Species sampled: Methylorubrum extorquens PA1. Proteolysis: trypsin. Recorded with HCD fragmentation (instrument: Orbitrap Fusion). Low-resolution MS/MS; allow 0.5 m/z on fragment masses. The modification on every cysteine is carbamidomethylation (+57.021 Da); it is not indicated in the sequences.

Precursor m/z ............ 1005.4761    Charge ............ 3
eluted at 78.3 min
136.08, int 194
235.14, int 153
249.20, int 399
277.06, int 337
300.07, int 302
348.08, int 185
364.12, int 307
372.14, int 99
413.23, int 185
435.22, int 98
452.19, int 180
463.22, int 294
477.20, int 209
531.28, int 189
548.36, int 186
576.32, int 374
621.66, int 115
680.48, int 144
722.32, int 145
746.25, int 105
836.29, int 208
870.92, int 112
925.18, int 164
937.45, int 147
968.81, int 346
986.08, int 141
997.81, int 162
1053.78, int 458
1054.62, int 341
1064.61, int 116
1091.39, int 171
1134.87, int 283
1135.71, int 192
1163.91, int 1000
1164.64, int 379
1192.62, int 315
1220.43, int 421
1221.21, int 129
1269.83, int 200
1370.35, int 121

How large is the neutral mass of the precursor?
The expression (m/z − 1.00728) × 3 evaluates to 3013.406 Da.

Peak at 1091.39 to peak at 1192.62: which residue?
Spacing 101.23 -> threonine (T), residue mass 101.05.

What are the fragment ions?
452.19 → y4
836.29 → y8
1091.39 → y11
1192.62 → y12
925.18 → y18++
968.81 → y19++
1053.78 → y21++
1134.87 → y22++
1163.91 → y23++
1220.43 → y24++
1269.83 → y25++
277.06 → b2
348.08 → b3
477.20 → b4
576.32 → b5
746.25 → b7
435.22 → y4-NH3
249.20 → a2
548.36 → a5
722.32 → y14++ or y7-NH3
136.08 → Imm-Y

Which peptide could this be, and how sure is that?
IYAEVIGYGLSGDAYHITSPAPDGDGGYR
Confidence: 99%

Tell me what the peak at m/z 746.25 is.
The signal at m/z 746.25 corresponds to b7, namely the first 7 residues (IYAEVIG), charge 1+.

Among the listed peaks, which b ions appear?
b2, b3, b4, b5 and b7.

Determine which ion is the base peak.
That peak, m/z 1163.91, is y23++: the last 23 residues (GYGLSGDAYHITSPAPDGDGGYR), charge 2+.

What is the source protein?
3-oxoacyl-[acyl-carrier-protein] synthase 2 (fabF, A0AAX3WIU5), residues 261 to 289 (shared; other genes: 1).